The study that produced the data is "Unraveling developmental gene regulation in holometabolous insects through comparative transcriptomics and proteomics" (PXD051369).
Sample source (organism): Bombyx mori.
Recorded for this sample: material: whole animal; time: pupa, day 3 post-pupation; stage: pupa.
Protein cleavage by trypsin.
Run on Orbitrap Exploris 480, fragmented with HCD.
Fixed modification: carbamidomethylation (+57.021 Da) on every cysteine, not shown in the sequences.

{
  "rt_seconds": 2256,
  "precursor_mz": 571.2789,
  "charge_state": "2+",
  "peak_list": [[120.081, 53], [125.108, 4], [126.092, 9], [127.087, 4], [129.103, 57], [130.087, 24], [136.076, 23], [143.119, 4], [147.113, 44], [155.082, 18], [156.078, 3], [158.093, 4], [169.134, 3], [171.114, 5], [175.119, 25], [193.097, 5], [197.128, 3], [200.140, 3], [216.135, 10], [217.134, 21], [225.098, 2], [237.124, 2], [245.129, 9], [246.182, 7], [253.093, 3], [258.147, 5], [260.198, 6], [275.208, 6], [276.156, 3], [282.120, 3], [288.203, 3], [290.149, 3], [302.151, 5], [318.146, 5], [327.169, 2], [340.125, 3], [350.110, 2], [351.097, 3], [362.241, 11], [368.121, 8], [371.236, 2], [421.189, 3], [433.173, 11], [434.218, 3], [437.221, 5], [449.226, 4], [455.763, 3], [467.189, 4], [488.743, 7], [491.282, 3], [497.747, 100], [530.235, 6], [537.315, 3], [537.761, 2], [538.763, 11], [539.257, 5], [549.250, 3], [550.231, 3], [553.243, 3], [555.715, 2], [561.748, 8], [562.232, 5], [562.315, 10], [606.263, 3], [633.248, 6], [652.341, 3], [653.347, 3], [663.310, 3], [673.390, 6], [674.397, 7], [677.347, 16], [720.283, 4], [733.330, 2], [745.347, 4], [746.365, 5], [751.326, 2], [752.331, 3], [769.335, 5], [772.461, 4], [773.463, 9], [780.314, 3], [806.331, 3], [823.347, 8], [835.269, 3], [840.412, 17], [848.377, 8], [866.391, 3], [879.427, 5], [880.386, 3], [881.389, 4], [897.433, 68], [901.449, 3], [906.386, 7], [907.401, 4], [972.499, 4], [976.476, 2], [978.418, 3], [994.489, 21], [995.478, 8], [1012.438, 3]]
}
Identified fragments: y1 +K 147.113; y2 +K 275.208; y3 +S 362.241; y4 +E 491.282; y5 +A 562.315; y6 +D 677.347; y7 +Y 840.412; y8 +G 897.433; y9 +P 994.489; y9²⁺ 497.747; b2 +FP 245.129; b3 +G 302.151; y1-H2O 129.103; y1-NH3 130.087; y8-H2O 879.427; y9-H2O 976.476; y9-H2O²⁺ 488.743; b5-H2O 562.232; b9-NH3 978.418; a2 217.134; internal PG-CO 127.087; internal PG 155.082; internal SK 216.135; internal PGY 318.146; internal PGYD 433.173; immonium F 120.081; immonium Y 136.076
Leading candidate: FPGYDAESKK (prob. 99%)
Mods: none | Chemical formula: C52H76N12O17 | Calculated mass: 1140.5451 Da | Mass error: -1.7 ppm | Matched intensity: 63% | Measured neutral mass: 1140.543 Da | Residues the ladder does not order: none